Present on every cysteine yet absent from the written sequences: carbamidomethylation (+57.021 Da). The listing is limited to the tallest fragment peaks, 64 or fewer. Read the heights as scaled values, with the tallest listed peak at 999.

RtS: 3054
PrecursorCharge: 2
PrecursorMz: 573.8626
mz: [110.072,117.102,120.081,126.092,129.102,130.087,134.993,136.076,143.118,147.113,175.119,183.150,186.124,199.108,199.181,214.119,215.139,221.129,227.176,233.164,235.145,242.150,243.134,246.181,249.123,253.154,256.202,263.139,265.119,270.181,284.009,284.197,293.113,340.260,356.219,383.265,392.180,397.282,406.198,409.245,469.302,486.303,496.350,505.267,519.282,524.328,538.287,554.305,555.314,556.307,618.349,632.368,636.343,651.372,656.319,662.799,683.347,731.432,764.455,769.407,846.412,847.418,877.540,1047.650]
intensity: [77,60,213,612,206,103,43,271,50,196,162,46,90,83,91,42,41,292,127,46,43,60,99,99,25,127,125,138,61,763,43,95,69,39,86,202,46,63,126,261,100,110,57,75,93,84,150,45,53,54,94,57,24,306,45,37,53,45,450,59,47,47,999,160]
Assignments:
y7	877.540
b2	270.181
y6	764.455
y5	651.372
imm Y	136.076
y3	409.245
y1-H2O	129.102
b3	383.265
y1	147.113
y4	538.287
int(YV)	263.139
b2-NH3	253.154
int(LI)	227.176
int(LEY)	406.198
y1-NH3	130.087
int(LILE)	469.302
int(LE)	243.134
y2	246.181
int(ILEY)	519.282
int(LI-CO)	199.181
int(ILE)	356.219
int(LEYV)	505.267
int(EY)	293.113
int(EY-CO)	265.119
b4	496.350
int(EYV)	392.180
int(YV-CO)	235.145
int(LE-CO)	215.139
int(LIL)	340.260
Likeliest peptide: [Acetyl]-VKLILEYVK
Est. probability: 0.80
Close rivals: VK[Acetyl]LILEYVK 0.15
Too few site-determining ions to place the modification firmly.
Protein match: COP9 signalosome complex subunit 6 (COPS6, Q7L5N1); Organism: Homo sapiens; Neutral mass: 1145.711 Da

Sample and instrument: Species: Homo sapiens. Cleaved with trypsin. The fragmentation method was HCD.